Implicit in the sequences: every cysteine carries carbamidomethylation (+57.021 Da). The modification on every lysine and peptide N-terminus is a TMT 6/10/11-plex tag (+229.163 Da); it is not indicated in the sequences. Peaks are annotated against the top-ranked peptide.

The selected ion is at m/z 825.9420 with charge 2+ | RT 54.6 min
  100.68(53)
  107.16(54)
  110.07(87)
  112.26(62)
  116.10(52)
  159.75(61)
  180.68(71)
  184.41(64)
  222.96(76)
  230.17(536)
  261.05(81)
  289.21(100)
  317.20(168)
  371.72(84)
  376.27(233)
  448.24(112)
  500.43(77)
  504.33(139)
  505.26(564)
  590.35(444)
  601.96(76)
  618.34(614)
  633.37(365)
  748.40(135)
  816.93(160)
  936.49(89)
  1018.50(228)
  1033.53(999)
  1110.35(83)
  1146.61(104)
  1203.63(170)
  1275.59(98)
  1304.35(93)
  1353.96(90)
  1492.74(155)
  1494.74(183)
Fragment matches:
m/z 230.17: tag ion
m/z 289.21: a1+
m/z 317.20: b1+
m/z 376.27: y1+
m/z 448.24: b2+
m/z 504.33: y2+
m/z 505.26: b3+
m/z 590.35: a4+
m/z 618.34: b4+
m/z 633.37: y3+
m/z 748.40: y4+
m/z 816.93: precursor-H2O++
m/z 936.49: y6+
m/z 1018.50: b8+
m/z 1033.53: y7+
m/z 1146.61: y8+
m/z 1203.63: y9+
m/z 1275.59: b10+
Call: SMGLPTSDEQK
Posterior probability: 99%
Modified residues: only the fixed ones
Calculated mass: 1649.8700 Da
Precursor error: -0.3 ppm
Share of listed intensity explained: 78%
Backbone bonds with an ion: 9 of 10
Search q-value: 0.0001
Protein: Nuclear migration protein nudC (NUDC, A0ABI8A7A7)
Protein's organism: Felis catus
Observed mass: 1649.869 Da
Order not shown by the fragments: T6-S7

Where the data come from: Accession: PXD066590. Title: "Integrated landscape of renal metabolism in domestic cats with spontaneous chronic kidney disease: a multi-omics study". The analysed material came from Felis catus. The sample: material: kidney cortex. Proteolytic enzyme: trypsin. Tandem mass spectra were obtained on Orbitrap Fusion Lumos.